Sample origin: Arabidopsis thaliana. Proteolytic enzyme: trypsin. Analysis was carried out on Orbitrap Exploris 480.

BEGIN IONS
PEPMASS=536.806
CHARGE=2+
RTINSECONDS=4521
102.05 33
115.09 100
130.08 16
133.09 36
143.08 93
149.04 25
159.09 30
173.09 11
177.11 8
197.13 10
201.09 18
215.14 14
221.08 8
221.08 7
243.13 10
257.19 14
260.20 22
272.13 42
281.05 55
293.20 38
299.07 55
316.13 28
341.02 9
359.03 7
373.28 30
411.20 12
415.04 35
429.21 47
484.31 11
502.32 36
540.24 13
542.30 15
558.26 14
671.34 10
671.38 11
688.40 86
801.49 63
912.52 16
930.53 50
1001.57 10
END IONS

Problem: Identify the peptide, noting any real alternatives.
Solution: AAELWELLK (prob. 99%)

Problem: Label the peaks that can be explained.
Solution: a2 115.09, b2 143.08, y5 688.40, y6 801.49, y7 930.53, int. ELW 429.21, y4 502.32, imm. E 102.05, y3 373.28, imm. W 159.09, int. WE 316.13, y2 260.20, int. AE 201.09, y7-H2O 912.52, int. LWEL 542.30, int. ELWE 558.26, int. EL-CO 215.14, int. ELW-H2O 411.20, y4-H2O 484.31, int. AE-CO 173.09, y5-NH3 671.38, y8 1001.57, int. EL 243.13

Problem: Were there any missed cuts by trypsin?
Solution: There are none.

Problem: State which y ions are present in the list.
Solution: y2, y3, y4, y5, y6, y7 and y8.

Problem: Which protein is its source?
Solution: Ferredoxin--NADP reductase, leaf isozyme 2, chloroplastic (LFNR2, Q8W493), residues 310 to 318 (shared; other genes: 1).